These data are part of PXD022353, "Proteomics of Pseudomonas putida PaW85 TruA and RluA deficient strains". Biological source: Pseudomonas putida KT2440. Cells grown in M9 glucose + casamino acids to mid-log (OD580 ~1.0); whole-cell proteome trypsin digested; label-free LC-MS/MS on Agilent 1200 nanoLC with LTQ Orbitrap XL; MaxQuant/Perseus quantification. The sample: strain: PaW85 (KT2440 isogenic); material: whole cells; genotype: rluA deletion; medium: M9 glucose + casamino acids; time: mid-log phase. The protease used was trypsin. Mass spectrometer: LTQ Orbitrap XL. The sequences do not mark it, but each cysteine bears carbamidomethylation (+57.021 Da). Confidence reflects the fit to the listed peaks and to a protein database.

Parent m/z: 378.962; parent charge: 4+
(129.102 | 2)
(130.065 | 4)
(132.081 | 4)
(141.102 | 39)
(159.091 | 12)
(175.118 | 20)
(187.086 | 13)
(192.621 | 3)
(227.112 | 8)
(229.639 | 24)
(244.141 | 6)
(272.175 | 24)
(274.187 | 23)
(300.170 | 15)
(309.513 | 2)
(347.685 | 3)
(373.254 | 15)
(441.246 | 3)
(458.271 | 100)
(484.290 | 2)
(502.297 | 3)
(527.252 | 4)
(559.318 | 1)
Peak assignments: {"y1": 175.12, "y2": 274.19, "y3": 373.25, "y4": 502.30, "y5": 559.32, "b2": 244.14, "b5": 527.25, "y4-18": 484.29, "b2-17": 227.11, "immonium W": 159.09}
Top candidate: SRPADKWLGEVVR, 99%
Chemical formula: C67H109N21O19 | Theoretical neutral mass: 1511.8209 Da | Bond coverage: 7 of 12 | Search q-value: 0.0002 | Source protein: Transcriptional accessory protein (yhgF, Q88R88) | Protein positions: 351-363 | Precursor neutral mass: 1511.819 Da